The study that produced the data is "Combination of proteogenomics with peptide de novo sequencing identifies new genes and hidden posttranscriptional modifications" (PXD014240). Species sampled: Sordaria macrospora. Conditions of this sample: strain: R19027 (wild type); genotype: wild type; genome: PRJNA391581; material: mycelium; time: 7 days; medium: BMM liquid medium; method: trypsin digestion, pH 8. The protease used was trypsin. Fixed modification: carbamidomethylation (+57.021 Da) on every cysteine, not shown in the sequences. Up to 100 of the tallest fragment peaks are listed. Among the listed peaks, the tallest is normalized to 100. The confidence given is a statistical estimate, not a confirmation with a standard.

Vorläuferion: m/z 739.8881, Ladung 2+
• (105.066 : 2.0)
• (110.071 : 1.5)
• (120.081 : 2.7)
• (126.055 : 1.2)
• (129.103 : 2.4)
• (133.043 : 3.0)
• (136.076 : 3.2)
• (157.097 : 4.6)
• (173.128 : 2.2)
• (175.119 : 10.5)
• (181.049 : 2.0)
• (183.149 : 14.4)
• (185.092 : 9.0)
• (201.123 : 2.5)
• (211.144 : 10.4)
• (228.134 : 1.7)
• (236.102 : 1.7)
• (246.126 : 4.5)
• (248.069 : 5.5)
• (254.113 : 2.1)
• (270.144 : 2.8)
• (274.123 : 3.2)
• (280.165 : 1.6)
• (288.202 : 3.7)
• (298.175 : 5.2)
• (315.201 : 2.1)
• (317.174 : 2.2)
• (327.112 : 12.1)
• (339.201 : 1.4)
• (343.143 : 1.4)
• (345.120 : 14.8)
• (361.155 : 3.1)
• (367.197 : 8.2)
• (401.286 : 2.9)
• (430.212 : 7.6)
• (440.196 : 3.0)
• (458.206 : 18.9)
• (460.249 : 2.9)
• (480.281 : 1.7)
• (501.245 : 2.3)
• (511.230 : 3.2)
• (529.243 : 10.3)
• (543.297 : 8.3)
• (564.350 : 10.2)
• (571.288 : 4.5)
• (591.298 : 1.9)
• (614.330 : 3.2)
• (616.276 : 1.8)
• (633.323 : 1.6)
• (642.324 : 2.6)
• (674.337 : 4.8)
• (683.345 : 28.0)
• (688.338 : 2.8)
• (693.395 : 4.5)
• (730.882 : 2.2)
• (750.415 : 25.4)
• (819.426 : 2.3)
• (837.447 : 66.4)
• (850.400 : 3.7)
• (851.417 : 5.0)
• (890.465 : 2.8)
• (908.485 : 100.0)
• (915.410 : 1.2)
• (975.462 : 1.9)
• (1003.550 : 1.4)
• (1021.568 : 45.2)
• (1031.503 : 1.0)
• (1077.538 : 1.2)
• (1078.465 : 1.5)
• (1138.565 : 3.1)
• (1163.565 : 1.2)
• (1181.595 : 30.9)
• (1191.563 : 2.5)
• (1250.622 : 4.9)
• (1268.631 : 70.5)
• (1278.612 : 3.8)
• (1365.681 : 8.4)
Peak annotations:
y1	175.119
y2	288.202
y3	401.286
y4	564.350
y5	693.395
y6	750.415
y7	837.447
y8	908.485
y9	1021.568
y10	1181.595
y10^2	591.298
y11	1268.631
y12	1365.681
y12^2	683.345
b2	211.144
b3	298.175
b4	458.206
b5	571.288
b6	642.324
b9	915.410
b11	1191.563
y6-NH3^2	367.197
y7-H2O	819.426
y8-H2O	890.465
y9-H2O	1003.550
y11-H2O	1250.622
y12-H2O^2	674.337
b3-H2O	280.165
b4-H2O	440.196
a2	183.149
a4	430.212
a5	543.297
a6	614.330
precursor-H2O^2	730.882
int. PS-CO	157.097
int. PS	185.092
int. CL-CO	246.126
int. SC	248.069
int. CL	274.123
int. PSC-H2O	327.112
int. SCL-H2O	343.143
int. PSC	345.120
int. SCL	361.155
int. PSCLA	529.243
int. PSCLAS	616.276
C(cam) immonium	133.043
Y immonium	136.076
Candidates: {"LPSCLASGEYLLR": "firm, 99%"}
Modifications: only the fixed ones | Theoretical neutral mass: 1477.7599 Da | Error: +1.2 ppm | Bonds covered: 12 of 12 | Species: Sordaria macrospora | Observed mass: 1477.762 Da | Residues the ladder does not order: none